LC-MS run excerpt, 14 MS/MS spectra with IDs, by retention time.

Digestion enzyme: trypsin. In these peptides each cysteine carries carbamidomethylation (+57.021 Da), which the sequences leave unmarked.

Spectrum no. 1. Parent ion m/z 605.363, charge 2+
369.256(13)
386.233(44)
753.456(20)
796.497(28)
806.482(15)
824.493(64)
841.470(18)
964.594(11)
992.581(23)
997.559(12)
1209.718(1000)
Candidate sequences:
- IVRPISSAPAAK 0.90
Modified residues: none
Elemental formula: C54H96N16O15
Calculated mass: 1208.7241 Da
Precursor neutral mass: 1208.711 Da
Assignments:
mz,ion
386.233,y4
841.470,y9
997.559,y10
369.256,b3
753.456,b7
824.493,b8
992.581,b10
806.482,b8-H2O
796.497,a8
1209.718,parent

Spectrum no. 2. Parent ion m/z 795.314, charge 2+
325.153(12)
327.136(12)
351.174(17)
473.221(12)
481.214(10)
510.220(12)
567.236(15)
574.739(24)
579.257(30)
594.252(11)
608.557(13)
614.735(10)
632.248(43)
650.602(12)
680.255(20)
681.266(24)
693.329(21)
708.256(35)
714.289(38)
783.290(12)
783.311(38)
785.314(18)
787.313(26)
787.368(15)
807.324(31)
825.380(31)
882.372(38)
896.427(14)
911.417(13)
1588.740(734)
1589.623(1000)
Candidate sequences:
- YYDEHVTDTMCR 0.90
Modified residues: only the fixed ones
Elemental formula: C66H96N18O24S2
Calculated mass: 1588.6286 Da
Precursor neutral mass: 1588.613 Da
Assignments:
mz,ion
567.236,y4
783.311,y6
882.372,y7
510.220,y8^2
574.739,y9^2
632.248,y10^2
327.136,b2
708.256,b5
807.324,b6
1589.623,parent

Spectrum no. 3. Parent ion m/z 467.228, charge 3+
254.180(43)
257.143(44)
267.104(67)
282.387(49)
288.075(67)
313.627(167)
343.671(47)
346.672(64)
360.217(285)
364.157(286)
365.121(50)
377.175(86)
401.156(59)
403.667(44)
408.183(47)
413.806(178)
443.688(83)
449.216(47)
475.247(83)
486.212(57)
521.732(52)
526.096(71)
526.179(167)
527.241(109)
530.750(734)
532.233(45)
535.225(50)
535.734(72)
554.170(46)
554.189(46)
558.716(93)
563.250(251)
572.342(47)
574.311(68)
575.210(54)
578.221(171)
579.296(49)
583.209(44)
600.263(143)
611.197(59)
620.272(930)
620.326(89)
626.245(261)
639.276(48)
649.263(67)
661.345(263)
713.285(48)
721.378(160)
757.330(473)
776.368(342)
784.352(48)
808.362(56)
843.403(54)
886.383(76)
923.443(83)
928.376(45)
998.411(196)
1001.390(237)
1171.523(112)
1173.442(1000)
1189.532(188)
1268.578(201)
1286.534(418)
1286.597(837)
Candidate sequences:
- IPEHFDSVDAAAK 0.99
Modified residues: none
Elemental formula: C62H94N16O21
Calculated mass: 1398.6779 Da
Precursor neutral mass: 1398.662 Da
Assignments:
mz,ion
360.217,y4
475.247,y5
574.311,y6
661.345,y7
776.368,y8
923.443,y9
530.750,y10^2
1189.532,y11
1286.597,y12
1171.523,y11-H2O
1268.578,y12-H2O
808.362,b7-H2O
364.157,PEH internal
713.285,PEHFDS internal

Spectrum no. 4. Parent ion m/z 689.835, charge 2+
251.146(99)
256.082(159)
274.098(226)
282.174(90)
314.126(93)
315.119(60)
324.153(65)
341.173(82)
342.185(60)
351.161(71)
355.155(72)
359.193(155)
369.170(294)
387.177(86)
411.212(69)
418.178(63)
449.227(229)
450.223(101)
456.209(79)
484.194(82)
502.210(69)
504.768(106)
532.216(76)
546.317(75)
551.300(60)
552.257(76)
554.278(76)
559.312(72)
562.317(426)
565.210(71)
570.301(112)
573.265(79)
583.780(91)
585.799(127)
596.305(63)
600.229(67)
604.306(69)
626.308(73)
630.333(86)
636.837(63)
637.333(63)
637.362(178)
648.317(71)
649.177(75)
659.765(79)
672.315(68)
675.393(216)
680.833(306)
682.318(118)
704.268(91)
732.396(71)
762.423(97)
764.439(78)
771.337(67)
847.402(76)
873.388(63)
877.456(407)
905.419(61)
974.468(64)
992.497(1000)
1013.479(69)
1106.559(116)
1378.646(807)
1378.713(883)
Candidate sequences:
- GDTIDDSLITNSK 0.99
Modified residues: none
Elemental formula: C56H95N15O25
Calculated mass: 1377.6624 Da
Precursor neutral mass: 1377.655 Da
Assignments:
mz,ion
449.227,y4
562.317,y5
675.393,y6
762.423,y7
877.456,y8
992.497,y9
274.098,b3
387.177,b4
502.210,b5
704.268,b7
974.468,y9-H2O
369.170,b4-H2O
484.194,b5-H2O
1013.479,b10-H2O
680.833,parent-H2O^2

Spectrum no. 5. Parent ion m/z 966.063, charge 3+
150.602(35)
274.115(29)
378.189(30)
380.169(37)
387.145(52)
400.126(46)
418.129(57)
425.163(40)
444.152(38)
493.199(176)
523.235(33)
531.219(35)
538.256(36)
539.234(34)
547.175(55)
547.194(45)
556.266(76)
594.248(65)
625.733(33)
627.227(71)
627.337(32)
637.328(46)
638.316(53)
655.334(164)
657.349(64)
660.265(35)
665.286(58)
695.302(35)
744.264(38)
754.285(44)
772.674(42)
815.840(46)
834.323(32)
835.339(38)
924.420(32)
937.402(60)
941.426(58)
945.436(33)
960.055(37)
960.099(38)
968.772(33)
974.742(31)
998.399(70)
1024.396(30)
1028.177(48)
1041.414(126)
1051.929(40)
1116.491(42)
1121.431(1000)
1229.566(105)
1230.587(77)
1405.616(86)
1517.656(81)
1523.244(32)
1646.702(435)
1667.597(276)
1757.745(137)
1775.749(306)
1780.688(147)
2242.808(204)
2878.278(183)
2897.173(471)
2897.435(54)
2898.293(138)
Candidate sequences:
- EAGANLVCDSVICQEEPDDEATDACK 0.99
Modified residues: only the fixed ones
Elemental formula: C114H182N32O50S3
Calculated mass: 2895.1845 Da
Precursor neutral mass: 2895.167 Da
Assignments:
mz,ion
493.199,y4
594.248,y5
665.286,y6
1024.396,y9
1121.431,y10
625.733,y11^2
754.285,y13^2
1667.597,y14
1780.688,y15
1041.414,y18^2
556.266,b6
655.334,b7
1116.491,b11
1229.566,b12
1517.656,b14
1646.702,b15
1775.749,b16
538.256,b6-H2O
539.234,b6-NH3
637.328,b7-H2O
638.316,b7-NH3
1757.745,b16-H2O
627.337,a7
960.055,parent-H2O^3
387.145,QEE internal
531.219,ICQE internal
547.175,CQEE internal

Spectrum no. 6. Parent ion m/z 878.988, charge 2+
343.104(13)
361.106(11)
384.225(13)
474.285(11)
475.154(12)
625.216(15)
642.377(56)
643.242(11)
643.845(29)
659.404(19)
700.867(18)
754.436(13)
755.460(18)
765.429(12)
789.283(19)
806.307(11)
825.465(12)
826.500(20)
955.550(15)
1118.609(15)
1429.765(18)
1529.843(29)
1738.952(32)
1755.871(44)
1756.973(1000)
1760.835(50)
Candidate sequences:
- NIVGIKEATGDLSQIAK 0.90
Modified residues: none
Elemental formula: C76H133N21O26
Calculated mass: 1755.9731 Da
Precursor neutral mass: 1755.961 Da
Assignments:
mz,ion
659.404,y6
1529.843,y15
765.429,y15^2
384.225,b4
754.436,b7
825.465,b8
642.377,y6-NH3
1756.973,parent

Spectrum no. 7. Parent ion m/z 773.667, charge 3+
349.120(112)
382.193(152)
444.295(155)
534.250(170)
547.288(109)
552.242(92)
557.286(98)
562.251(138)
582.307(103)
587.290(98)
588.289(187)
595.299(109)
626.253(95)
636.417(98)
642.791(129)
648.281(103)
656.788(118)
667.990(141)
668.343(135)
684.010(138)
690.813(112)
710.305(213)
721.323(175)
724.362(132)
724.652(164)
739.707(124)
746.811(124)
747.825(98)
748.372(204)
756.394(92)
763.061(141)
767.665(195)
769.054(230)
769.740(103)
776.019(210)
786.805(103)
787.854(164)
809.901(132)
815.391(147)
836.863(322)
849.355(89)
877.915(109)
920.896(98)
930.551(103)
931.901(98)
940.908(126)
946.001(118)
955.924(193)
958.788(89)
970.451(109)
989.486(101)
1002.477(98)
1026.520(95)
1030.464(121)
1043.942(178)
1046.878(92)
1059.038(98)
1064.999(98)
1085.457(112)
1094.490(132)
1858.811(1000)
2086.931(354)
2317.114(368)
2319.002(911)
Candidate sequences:
- MTDLWTMQSREDEIEFCK 0.90
Modified residues: only the fixed ones
Elemental formula: C98H151N25O34S3
Calculated mass: 2318.0017 Da
Precursor neutral mass: 2317.979 Da
Assignments:
mz,ion
656.788,y10^2
836.863,y13^2
1858.811,y14
2086.931,y16
1094.490,y17^2
747.825,b12^2
648.281,y10-NH3^2
920.896,y14-H2O^2
767.665,parent-H2O^3
2319.002,parent

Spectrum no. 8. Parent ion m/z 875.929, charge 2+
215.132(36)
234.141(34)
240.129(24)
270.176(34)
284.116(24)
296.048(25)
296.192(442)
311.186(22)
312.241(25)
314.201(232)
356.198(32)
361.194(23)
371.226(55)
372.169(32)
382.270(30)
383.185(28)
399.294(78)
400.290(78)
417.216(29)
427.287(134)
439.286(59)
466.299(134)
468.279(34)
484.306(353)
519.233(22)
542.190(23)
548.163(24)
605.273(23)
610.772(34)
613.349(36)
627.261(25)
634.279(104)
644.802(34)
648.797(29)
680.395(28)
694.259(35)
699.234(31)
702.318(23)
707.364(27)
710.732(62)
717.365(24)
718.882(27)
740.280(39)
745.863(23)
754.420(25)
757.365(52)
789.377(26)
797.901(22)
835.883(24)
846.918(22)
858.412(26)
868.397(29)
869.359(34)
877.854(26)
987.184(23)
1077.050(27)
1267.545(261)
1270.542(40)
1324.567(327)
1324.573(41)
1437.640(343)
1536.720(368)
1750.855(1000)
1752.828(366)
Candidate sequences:
- ITVIGPEVDEMEFGSK 0.90
Modified residues: none
Elemental formula: C77H123N17O27S
Calculated mass: 1749.8495 Da
Precursor neutral mass: 1749.843 Da
Assignments:
mz,ion
234.141,y2
1267.545,y11
634.279,y11^2
1324.573,y12
1437.640,y13
1536.720,y14
314.201,b3
427.287,b4
484.306,b5
296.192,b3-H2O
466.299,b5-H2O
399.294,a4
270.176,VIG internal
371.226,TVIG internal
383.185,GPEV internal

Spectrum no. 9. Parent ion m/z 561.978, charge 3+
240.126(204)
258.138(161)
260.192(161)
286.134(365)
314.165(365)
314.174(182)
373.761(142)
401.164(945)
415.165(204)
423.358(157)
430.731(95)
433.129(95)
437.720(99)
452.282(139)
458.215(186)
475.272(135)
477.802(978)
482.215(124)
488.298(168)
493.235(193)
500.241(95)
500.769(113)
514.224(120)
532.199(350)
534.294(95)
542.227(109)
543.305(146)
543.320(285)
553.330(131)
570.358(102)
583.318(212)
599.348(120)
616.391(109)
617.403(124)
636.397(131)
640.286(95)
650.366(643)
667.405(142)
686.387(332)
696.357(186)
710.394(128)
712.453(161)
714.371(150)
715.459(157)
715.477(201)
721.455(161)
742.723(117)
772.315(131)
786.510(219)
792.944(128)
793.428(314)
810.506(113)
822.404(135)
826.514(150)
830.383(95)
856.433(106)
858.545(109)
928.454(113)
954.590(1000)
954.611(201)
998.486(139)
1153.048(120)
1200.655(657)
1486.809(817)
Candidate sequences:
- VVDAVDMPAAVKDILK 0.99
Modified residues: none
Elemental formula: C75H130N18O23S
Calculated mass: 1682.9277 Da
Precursor neutral mass: 1682.912 Da
Assignments:
mz,ion
260.192,y2
488.298,y4
616.391,y5
715.477,y6
786.510,y7
954.590,y9
477.802,y9^2
543.320,y10^2
1200.655,y11
650.366,y12^2
792.944,y15^2
314.174,b3
401.164,DAVD internal
415.165,DMPA internal

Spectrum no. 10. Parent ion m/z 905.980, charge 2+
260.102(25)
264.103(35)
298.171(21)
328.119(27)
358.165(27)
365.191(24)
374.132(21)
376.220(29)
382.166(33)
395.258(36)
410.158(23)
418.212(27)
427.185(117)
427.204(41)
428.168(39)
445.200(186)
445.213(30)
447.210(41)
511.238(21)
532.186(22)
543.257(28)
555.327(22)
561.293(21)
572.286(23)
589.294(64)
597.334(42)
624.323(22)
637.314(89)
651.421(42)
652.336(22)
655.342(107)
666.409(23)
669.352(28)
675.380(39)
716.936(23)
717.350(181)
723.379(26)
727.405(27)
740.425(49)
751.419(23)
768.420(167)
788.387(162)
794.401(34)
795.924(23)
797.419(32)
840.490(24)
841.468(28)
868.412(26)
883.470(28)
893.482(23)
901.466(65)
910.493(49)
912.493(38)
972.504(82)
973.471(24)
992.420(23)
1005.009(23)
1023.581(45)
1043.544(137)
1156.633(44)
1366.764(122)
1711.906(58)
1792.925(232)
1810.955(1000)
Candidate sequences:
- VSGNSPIIAALAQAAENGK 0.99
Modified residues: none
Elemental formula: C77H131N23O27
Calculated mass: 1809.9585 Da
Precursor neutral mass: 1809.945 Da
Assignments:
mz,ion
589.294,y6
717.350,y7
788.387,y8
901.466,y9
972.504,y10
1043.544,y11
1156.633,y12
1366.764,y14
727.405,y15^2
1711.906,y18
358.165,b4
445.200,b5
655.342,b7
768.420,b8
910.493,b10
1023.581,b11
883.470,y9-H2O
675.380,y14-NH3^2
427.185,b5-H2O
893.482,b10-NH3
740.425,a8
1810.955,parent

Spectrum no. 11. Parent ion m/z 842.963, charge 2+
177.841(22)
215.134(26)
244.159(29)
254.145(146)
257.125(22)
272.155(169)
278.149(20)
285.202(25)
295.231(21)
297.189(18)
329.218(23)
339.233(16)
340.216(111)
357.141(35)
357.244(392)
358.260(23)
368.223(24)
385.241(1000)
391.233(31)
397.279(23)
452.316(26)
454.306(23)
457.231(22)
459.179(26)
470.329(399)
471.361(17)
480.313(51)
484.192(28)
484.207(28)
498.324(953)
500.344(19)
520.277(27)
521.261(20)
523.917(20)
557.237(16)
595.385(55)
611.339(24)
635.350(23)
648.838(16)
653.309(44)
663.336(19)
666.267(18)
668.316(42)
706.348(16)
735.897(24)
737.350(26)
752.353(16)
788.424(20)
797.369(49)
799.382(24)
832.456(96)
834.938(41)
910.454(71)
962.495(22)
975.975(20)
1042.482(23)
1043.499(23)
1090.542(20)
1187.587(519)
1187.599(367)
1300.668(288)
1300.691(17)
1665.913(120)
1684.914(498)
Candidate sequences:
- LTGIIPEEQAIELMK 0.99
Modified residues: none
Elemental formula: C75H129N17O24S
Calculated mass: 1683.9117 Da
Precursor neutral mass: 1683.911 Da
Assignments:
mz,ion
278.149,y2
391.233,y3
520.277,y4
832.456,y7
1090.542,y9
1187.599,y10
1300.691,y11
735.897,y13^2
272.155,b3
385.241,b4
498.324,b5
595.385,b6
254.145,b3-H2O
480.313,b5-H2O
470.329,a5
1684.914,parent

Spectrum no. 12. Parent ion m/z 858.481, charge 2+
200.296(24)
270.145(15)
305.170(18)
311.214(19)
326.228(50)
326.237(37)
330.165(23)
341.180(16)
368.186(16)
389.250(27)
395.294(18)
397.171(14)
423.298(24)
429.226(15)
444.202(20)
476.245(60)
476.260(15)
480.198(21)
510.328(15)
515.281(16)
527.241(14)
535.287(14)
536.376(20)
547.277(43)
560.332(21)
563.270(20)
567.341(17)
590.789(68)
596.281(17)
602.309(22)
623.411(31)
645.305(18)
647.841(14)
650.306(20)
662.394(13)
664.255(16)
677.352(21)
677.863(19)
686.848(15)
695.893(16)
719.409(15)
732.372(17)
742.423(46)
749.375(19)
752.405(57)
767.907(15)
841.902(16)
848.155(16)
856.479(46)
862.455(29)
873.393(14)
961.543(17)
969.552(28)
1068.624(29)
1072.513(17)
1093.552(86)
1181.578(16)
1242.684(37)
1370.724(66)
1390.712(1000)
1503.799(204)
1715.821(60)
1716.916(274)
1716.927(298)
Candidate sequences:
- IVIPISPTETGGSLFGK 0.90
Modified residues: none
Elemental formula: C79H130N18O24
Calculated mass: 1714.9505 Da
Precursor neutral mass: 1714.947 Da
Assignments:
mz,ion
1093.552,y11
547.277,y11^2
590.789,y12^2
1390.712,y14
1503.799,y15
752.405,y15^2
423.298,b4
536.376,b5
623.411,b6
749.375,y8-NH3
686.848,y14-H2O^2

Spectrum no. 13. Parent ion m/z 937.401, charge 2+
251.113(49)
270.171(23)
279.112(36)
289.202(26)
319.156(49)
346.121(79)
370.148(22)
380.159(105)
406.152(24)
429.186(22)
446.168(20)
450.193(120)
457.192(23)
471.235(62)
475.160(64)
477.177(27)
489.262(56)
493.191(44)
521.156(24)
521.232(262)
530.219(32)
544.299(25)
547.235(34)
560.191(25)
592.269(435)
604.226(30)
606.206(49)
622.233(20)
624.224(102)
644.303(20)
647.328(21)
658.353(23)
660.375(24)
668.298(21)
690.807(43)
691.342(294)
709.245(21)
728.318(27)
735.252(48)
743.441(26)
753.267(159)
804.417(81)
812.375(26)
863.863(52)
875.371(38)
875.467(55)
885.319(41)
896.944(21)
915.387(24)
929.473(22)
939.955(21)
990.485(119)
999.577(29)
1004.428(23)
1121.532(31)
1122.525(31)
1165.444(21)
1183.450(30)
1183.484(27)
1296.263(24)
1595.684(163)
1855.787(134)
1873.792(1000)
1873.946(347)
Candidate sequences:
- FMTDEEMDALVAAMDGK 0.99
Modified residues: none
Elemental formula: C78H124N18O29S3
Calculated mass: 1872.7944 Da
Precursor neutral mass: 1872.787 Da
Assignments:
mz,ion
319.156,y3
450.193,y4
521.232,y5
592.269,y6
691.342,y7
804.417,y8
875.467,y9
990.485,y10
1121.532,y11
1595.684,y15
863.863,y16^2
279.112,b2
380.159,b3
624.224,b5
753.267,b6
1183.450,b10
477.177,b4-H2O
606.206,b5-H2O
735.252,b6-H2O
1165.444,b10-H2O
346.121,TDE internal
475.160,TDEE internal

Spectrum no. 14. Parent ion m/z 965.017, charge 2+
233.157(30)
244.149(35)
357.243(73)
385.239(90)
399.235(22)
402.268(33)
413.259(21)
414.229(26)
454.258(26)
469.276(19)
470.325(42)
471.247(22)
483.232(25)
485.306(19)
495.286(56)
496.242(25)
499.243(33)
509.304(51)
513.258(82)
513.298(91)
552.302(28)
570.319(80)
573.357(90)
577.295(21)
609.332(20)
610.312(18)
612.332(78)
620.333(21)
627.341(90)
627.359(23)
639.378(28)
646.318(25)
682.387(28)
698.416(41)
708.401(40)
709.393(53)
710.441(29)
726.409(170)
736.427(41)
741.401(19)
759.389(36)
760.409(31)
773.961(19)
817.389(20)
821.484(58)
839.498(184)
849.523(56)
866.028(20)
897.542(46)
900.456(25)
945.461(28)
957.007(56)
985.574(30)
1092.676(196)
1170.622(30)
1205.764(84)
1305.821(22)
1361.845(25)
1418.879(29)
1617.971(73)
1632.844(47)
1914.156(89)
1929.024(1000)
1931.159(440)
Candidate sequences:
- IGINDVFGESGPAVALLEK 0.90
Modified residues: none
Elemental formula: C87H141N21O28
Calculated mass: 1928.0255 Da
Precursor neutral mass: 1928.019 Da
Assignments:
mz,ion
573.357,y5
897.542,y9
1170.622,y12
513.258,b5
612.332,b6
759.389,b7
945.461,b9
485.306,y4-NH3
577.295,y12-NH3^2
496.242,b5-NH3
741.401,b7-H2O
1929.024,parent